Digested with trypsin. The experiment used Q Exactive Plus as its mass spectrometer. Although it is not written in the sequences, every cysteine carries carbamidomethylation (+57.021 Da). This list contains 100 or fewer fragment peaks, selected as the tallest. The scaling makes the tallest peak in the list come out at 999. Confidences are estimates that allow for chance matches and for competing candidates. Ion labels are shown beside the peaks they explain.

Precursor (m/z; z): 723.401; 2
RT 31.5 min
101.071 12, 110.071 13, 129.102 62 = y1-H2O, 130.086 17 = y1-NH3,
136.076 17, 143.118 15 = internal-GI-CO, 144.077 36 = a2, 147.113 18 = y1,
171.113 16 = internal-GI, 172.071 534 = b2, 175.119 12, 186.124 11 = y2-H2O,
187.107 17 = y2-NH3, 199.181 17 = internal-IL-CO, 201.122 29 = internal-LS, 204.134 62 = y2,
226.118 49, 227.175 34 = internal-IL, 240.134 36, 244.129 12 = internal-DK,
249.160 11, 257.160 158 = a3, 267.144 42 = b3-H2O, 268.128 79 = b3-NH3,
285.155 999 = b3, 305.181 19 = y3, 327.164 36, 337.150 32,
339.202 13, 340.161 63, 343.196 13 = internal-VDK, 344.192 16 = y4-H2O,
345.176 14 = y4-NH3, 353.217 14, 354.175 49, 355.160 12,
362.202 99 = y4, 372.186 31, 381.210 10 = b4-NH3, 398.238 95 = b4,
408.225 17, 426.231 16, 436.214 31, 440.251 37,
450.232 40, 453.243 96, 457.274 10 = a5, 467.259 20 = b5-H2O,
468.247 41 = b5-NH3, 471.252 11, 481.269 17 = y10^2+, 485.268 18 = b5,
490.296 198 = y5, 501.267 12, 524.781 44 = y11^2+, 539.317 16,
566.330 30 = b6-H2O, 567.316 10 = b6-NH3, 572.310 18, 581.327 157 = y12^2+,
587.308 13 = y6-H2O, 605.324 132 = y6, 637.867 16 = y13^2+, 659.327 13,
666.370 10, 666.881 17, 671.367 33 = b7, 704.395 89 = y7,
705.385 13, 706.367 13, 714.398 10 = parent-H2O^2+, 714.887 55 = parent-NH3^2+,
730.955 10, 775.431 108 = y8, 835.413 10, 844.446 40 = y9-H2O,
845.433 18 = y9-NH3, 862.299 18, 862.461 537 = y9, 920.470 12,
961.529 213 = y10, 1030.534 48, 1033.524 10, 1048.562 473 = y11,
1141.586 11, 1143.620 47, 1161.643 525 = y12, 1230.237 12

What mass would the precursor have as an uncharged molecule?
A neutral mass of 1444.787 Da follows from (m/z − 1.00728) × 2.

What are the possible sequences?
NGILSVSAVDKGTGK 0.99

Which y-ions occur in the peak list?
y1, y2, y3, y4, y5, y6, y7, y8, y9, y10, y11, y12 and y13.